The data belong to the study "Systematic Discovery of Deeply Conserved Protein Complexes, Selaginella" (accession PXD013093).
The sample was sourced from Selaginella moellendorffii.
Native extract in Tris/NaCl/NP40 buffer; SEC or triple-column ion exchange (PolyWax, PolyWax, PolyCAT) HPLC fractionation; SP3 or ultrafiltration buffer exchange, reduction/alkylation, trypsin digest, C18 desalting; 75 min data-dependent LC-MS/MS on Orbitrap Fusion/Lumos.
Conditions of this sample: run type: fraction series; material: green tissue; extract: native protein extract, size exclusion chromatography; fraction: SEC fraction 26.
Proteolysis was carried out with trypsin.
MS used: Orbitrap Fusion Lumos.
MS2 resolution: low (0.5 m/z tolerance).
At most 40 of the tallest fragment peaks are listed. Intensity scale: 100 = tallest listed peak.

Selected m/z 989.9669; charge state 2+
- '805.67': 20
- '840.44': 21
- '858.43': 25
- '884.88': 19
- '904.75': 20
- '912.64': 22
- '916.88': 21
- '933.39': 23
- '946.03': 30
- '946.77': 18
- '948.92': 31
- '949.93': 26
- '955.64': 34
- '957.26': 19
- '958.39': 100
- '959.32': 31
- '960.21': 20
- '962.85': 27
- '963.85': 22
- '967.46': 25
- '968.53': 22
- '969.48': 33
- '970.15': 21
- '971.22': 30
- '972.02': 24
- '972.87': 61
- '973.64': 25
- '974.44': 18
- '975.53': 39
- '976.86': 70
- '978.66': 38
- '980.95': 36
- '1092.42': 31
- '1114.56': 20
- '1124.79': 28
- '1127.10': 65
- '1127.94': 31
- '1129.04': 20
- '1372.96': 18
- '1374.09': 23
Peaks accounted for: [(912.64, "b8"), (980.95, "parent-H2O^2")]
Top hit: FPQAYGM(+15.99)TETTGLGFGASK
How sure: 60%
Other candidates: n/a